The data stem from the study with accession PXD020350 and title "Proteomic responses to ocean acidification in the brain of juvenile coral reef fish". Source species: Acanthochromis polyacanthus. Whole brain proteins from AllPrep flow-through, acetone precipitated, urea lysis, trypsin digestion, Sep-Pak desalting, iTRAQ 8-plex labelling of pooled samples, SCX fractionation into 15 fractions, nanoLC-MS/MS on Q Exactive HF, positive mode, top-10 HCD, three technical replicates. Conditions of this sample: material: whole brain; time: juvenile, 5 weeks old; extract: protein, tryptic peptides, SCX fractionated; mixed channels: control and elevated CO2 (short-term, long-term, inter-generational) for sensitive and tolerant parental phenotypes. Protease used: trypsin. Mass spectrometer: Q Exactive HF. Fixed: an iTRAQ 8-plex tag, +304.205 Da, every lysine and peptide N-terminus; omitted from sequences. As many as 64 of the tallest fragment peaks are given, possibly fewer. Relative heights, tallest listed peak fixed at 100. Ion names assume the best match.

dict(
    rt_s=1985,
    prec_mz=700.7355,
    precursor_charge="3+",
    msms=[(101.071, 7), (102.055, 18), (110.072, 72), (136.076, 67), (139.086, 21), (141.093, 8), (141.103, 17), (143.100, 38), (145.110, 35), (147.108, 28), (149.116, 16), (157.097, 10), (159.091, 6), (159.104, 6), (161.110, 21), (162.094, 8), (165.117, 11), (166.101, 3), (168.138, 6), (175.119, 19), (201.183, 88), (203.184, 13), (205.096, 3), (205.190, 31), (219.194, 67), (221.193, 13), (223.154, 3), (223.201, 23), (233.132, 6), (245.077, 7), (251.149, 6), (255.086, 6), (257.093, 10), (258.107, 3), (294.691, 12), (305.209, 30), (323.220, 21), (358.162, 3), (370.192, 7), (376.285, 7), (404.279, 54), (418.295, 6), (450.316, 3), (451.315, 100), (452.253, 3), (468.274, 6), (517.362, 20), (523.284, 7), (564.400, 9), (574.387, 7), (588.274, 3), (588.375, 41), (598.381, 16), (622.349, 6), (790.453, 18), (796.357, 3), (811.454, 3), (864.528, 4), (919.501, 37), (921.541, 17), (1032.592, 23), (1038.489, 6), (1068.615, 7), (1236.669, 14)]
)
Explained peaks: 102.055 -> immonium E, 110.072 -> immonium H, 136.076 -> immonium Y, 205.096 -> internal FG, 223.154 -> internal LH-CO, 245.077 -> internal DE, 251.149 -> internal LH, 294.691 -> y2²⁺, 305.209 -> intact tag, 358.162 -> internal DEL, 376.285 -> a1, 404.279 -> b1, 451.315 -> y1, 517.362 -> b2, 574.387 -> b3, 588.375 -> y2, 790.453 -> b5, 864.528 -> y4, 919.501 -> b6, 921.541 -> y5, 1032.592 -> b7, 1068.615 -> y6, 1236.669 -> b9
Leading candidate: VLGTDELFGYLHK, very high, 99%
Formula: C84[13C]14H154N22[15N]2O26
Theoretical neutral mass: 2099.1876 Da
Precursor mass error: -1.4 ppm
Bonds covered: 10 of 12